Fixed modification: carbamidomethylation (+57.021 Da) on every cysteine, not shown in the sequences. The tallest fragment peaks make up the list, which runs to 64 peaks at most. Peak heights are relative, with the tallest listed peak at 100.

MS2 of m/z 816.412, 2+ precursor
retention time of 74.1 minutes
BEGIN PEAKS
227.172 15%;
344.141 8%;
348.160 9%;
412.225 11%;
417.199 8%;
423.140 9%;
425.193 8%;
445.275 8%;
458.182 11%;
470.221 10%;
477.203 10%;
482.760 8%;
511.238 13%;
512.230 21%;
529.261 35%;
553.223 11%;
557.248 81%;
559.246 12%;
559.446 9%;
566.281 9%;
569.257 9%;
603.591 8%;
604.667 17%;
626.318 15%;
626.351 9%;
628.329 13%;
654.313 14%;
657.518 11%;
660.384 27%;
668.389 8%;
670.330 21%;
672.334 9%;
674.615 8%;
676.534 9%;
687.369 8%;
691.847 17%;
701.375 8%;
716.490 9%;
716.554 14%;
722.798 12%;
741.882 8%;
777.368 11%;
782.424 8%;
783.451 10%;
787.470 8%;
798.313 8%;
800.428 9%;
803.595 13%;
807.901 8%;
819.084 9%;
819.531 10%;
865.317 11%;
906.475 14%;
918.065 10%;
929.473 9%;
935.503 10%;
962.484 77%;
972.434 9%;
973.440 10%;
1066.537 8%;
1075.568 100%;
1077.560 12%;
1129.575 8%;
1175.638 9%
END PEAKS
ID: DLDNVLGNMGIELTK
Reliability: strong, 90%
Modifications: none | Theoretical neutral mass: 1630.8236 Da | Share of listed intensity explained: 38% | Cleavages seen: 5 of 14 | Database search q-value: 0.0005
Peak assignments: 344.14 [b(3)]; 458.18 [b(4)]; 557.25 [b(5)]; 660.38 [y(6)]; 670.33 [b(6)]; 807.90 [prec-NH3++]; 962.48 [y(9)]; 972.43 [b(9)]; 973.44 [b(9) isotope]; 1075.57 [y(10)]

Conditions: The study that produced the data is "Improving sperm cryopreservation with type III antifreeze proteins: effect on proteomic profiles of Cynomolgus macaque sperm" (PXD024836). The sample: organism: Macaca fascicularis; material: sperm. enzyme=trypsin. Analysis was carried out on timsTOF Pro.